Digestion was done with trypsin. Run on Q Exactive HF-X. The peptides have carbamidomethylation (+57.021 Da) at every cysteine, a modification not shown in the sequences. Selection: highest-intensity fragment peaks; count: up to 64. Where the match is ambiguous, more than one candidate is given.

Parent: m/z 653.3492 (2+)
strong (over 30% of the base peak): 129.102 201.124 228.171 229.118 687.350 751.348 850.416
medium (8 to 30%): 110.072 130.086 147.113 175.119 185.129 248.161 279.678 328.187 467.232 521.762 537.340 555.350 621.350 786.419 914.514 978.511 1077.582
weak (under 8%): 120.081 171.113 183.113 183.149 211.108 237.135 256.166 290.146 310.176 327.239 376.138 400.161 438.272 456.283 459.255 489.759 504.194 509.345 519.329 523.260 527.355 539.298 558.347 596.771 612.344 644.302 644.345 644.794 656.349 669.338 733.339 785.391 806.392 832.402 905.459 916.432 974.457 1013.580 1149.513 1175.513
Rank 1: EVVKVPMM(ox)QTK
Match confidence: very likely, 90%
Runners-up: EVVKVPM(ox)MQTK - long shot, 5%
Modifications: oxidation on M8
Chemical formula: C56H100N14O17S2
Precursor mass error: +0.5 ppm
Share of listed intensity explained: 77%
Backbone bonds with an ion: 7 of 10
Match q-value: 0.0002
Labelled peaks for the leading candidate: 129.10 -> y1-H2O; 130.09 -> y1-NH3; 147.11 -> y1; 201.12 -> a2; 211.11 -> b2-H2O; 228.17 -> int. VK; 229.12 -> b2; 248.16 -> y2; 310.18 -> b3-H2O; 327.24 -> int. VVK; 328.19 -> b3; 376.14 -> int. PMM(ox); 438.27 -> b4-H2O; 456.28 -> b4; 459.26 -> y4-CH4SO; 489.76 -> y8²⁺; 504.19 -> int. PMM(ox)Q; 523.26 -> y4; 527.36 -> a5; 537.34 -> b5-H2O; 539.30 -> y9²⁺; 555.35 -> b5; 621.35 -> p-CH4SO²⁺; 644.35 -> p-H2O²⁺; 687.35 -> y6-CH4SO; 733.34 -> y6-H2O; 751.35 -> y6; 786.42 -> y7-CH4SO; 832.40 -> y7-H2O; 850.42 -> y7; 914.51 -> y8-CH4SO; 978.51 -> y8; 1013.58 -> y9-CH4SO; 1077.58 -> y9